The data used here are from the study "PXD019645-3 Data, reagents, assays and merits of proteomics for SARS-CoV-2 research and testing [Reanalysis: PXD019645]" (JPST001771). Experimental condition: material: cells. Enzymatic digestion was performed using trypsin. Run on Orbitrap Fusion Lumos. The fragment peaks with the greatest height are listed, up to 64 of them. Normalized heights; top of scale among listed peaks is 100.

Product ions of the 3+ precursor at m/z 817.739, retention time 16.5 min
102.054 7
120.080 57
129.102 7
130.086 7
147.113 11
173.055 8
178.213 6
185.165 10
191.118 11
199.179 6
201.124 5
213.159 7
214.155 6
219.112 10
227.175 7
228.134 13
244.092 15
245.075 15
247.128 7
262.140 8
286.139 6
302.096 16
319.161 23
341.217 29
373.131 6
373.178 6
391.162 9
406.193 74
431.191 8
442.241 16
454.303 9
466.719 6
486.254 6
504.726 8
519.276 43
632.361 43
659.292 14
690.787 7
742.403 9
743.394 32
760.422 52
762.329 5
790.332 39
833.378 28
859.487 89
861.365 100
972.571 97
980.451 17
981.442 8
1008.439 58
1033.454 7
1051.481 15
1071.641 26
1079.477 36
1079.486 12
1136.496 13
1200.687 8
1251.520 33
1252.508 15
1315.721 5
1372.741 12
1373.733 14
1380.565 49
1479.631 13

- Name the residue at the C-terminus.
  The residue is lysine (K).

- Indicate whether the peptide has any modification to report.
  Yes. What should be reported: carbamidomethylation on C5.

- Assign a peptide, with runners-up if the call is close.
  * GRLDC[Carbamidomethyl]GMAFAGDEVLVQLLSGDK, 0.99

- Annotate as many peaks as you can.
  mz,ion
102.054,Imm-E
120.080,Imm-F
129.102,y(1)-H2O
130.086,y(1)-NH3
147.113,y(1)
173.055,internal GD
185.165,internal VL-CO
191.118,internal AF-CO
199.179,internal LL-CO
201.124,internal LS
213.159,internal VL
219.112,internal AF
227.175,internal LL
228.134,internal VQ
244.092,internal AGD
245.075,internal DE
262.140,y(2)
302.096,internal GDE
319.161,y(3)
341.217,internal LVQ
391.162,internal FAGD
406.193,y(4)
431.191,b(8)²⁺
442.241,b(4)
454.303,internal LVQL
504.726,b(9)²⁺
519.276,y(5)
632.361,y(6)
659.292,b(6)
690.787,b(13)²⁺
742.403,y(7)-H2O
743.394,y(7)-NH3
760.422,y(7)
790.332,b(7)
833.378,a(8)
859.487,y(8)
861.365,b(8)
972.571,y(9)
1008.439,b(9)
1051.481,a(10)
1071.641,y(10)
1079.477,b(10)
1136.496,b(11)
1200.687,y(11)
1251.520,b(12)
1315.721,y(12)
1372.741,y(13)
1373.733,y(13) 13C
1380.565,b(13)
1479.631,b(14)

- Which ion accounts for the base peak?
  The peak at m/z 861.365 is assigned to b(8), which represents the first 8 residues (GRLDCGMA), charge 1+.

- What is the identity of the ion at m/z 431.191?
  At m/z 431.191 the ion is b(8)²⁺, which denotes the first 8 residues (GRLDCGMA), charge 2+.

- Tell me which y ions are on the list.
  y1, y2, y3, y4, y5, y6, y7, y8, y9, y10, y11, y12 and y13.